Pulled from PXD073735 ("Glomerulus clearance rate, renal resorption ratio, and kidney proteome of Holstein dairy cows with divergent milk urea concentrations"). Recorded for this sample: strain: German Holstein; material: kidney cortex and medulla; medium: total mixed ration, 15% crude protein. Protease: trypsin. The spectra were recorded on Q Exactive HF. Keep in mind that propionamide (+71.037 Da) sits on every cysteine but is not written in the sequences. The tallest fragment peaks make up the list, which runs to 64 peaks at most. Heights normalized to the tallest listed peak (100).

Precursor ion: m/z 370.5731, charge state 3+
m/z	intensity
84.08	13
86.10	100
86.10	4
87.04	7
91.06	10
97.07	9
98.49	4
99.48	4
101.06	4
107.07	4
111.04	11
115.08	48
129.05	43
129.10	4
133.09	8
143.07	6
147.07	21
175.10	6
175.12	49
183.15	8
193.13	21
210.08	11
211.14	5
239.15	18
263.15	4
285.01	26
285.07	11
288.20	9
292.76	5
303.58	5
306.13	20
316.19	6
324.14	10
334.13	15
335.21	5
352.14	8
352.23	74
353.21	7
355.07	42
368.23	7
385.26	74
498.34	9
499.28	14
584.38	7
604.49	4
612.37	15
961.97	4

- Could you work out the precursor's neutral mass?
  By the relation M = (m/z − 1.00728) × 3, M is 1108.697 Da.

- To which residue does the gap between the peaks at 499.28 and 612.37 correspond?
  The spacing of 113.09 matches leucine or isoleucine (L/I), whose residue mass is 113.08.

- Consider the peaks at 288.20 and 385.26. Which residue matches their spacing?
  The separation is 97.06, consistent with proline (P) at residue mass 97.05.

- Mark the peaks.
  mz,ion
175.12,y1
288.20,y2
385.26,y3
193.13,y3^2
498.34,y4
499.28,b4
612.37,b5
368.23,y3-NH3
352.23,b3-H2O
183.15,internal LP-CO
211.14,internal LP
84.08,imm(K-NH3)
86.10,imm(L/I)

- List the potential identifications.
  KLQELLPLR (prob. 99%)

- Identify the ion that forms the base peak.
  m/z: 86.10 | Ion: imm(L/I) | Description: the immonium ion of leucine or isoleucine